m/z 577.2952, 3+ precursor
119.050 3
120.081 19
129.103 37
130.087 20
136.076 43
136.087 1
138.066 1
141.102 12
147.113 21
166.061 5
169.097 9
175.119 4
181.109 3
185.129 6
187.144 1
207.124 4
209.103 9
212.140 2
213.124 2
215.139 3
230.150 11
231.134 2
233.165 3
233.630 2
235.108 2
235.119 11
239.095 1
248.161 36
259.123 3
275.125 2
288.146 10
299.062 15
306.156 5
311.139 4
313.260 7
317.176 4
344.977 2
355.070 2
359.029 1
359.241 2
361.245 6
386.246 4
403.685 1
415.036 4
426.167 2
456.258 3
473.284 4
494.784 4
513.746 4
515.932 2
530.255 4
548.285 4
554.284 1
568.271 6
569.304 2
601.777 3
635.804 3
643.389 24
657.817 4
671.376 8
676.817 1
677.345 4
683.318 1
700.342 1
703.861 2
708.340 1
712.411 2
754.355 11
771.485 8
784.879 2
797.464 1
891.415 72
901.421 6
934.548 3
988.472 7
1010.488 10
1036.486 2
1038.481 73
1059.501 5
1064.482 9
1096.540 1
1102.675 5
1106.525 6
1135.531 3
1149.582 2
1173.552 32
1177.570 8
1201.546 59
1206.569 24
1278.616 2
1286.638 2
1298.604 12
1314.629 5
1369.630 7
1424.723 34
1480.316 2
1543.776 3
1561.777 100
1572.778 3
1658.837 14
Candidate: APHATRYFDFYITK, firm
Modified residues: none | Calculated mass: 1728.8624 Da | Precursor mass error: +0.8 ppm | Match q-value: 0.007 | Species: Pseudomonas aeruginosa | Observed mass: 1728.864 Da | Termini: one end was not made by the enzyme | Residues whose order the peaks leave open: T5-R6, Y7-D9
Interpreted peaks:
y12	1561.777
Imm-Y	136.076
y1-18	129.103
y2	248.161
y11	1424.723
b10	1206.569
y1	147.113
y1-17	130.087
Imm-F	120.081
y13	1658.837
a2	141.102
y2-18	230.150
internal PH	235.119
b3-18	288.146
b2	169.097
internal HA	209.103
y5	671.376
b11	1369.630
y3	361.245
b9	1059.501
b3	306.156
y10(2+)	677.345
b9(2+)	530.255
internal YF	311.139
internal PH-28	207.124
y12-18	1543.776
internal HA-28	181.109
internal IT	215.139
y2-17	231.134
internal YFD	426.167
y11-18(2+)	703.861
y8	1096.540
internal IT-28	187.144

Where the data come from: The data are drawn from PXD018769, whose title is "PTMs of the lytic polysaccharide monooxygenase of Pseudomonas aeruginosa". The origin of the sample is Pseudomonas aeruginosa. Conditions of this sample: material: purified CbpD protein. Protease for the digest: trypsin. The measurements were made on Q Exactive.